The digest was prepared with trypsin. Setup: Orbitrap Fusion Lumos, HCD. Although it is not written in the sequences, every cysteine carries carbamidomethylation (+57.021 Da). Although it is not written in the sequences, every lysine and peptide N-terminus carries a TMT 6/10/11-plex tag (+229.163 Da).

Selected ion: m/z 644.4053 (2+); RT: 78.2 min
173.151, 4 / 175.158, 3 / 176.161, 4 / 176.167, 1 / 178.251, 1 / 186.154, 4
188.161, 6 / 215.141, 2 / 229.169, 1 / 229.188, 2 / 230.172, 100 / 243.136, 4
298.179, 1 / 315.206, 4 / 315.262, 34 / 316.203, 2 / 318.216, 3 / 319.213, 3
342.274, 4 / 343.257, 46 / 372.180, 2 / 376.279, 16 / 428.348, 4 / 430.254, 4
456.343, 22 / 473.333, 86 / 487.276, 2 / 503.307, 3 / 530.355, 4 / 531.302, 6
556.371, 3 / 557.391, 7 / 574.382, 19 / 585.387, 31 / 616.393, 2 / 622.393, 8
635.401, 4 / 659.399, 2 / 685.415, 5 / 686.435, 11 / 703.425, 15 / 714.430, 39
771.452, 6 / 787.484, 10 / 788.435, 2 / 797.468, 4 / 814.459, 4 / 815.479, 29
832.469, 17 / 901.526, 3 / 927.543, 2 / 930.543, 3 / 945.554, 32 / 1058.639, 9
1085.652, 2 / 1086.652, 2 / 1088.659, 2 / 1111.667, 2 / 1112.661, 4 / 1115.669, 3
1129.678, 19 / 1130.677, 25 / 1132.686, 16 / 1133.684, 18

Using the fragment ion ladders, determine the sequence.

The precursor ion at m/z 644.4053 carries charge 2+, so its neutral mass is 1286.796 Da.

The y series goes from the C-terminus, and its starting value is water plus a proton (19.018):
y1 376.279: +357.261 = K(+229.16)
y2 473.333: +97.054 = P
y3 574.382: +101.049 = T
y4 703.425: +129.043 = E
y5 832.469: +129.044 = E
y6 945.554: +113.085 = L/I
Going from the last y ion to the whole peptide (MH+): 342.25 = L/I with the terminal +229.16

b ladder, starting at 1.007 for a proton, read from the N-terminus:
b1 343.257: +342.250 = L/I with the terminal +229.16
b2 456.343: +113.086 = L/I
b3 585.387: +129.044 = E
b4 714.430: +129.043 = E
b5 815.479: +101.049 = T
Step from the final b ion to the whole peptide (MH+ - H2O): 454.31 = possibly K(+229.16) + P (order not shown)

It matches ILEETPK, which is 1286.785 Da by calculation. These steps cannot tell L from I.

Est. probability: 99%
Ion assignments:
215.141 → internal LE-CO
230.172 → intact tag
243.136 → internal LE
315.262 → a1
343.257 → b1
372.180 → internal LEE
376.279 → y1
428.348 → a2
456.343 → b2
473.333 → y2
556.371 → y3-H2O
557.391 → a3
574.382 → y3
585.387 → b3
635.401 → precursor-H2O++
685.415 → y4-H2O
686.435 → a4
703.425 → y4
714.430 → b4
787.484 → a5
797.468 → b5-H2O
814.459 → y5-H2O
815.479 → b5
832.469 → y5
927.543 → y6-H2O
945.554 → y6